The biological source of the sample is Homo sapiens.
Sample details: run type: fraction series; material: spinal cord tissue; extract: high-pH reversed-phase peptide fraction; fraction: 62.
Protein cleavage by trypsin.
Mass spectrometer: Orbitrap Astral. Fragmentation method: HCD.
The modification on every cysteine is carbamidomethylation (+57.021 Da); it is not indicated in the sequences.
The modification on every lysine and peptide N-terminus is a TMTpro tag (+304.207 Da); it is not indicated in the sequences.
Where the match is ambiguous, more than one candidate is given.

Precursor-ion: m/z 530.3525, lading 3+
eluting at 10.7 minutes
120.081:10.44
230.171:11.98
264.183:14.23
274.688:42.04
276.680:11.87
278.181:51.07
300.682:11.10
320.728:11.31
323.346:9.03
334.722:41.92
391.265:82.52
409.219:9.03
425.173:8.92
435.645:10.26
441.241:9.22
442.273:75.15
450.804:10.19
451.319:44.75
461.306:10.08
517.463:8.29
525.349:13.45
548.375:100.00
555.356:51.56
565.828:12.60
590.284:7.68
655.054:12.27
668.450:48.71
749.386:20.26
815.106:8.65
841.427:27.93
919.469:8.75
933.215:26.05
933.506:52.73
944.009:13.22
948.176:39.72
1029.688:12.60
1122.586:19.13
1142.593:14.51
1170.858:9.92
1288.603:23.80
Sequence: HLIILPFK, probability 0.80 or HLIILFPK, probability 0.15
Fragment ions (first sequence):
451.319,y(1)
461.306,y(5)^2
442.273,b(1)
555.356,b(2)
278.181,b(2)^2
334.722,b(3)^2
391.265,b(4)^2
120.081,immonium F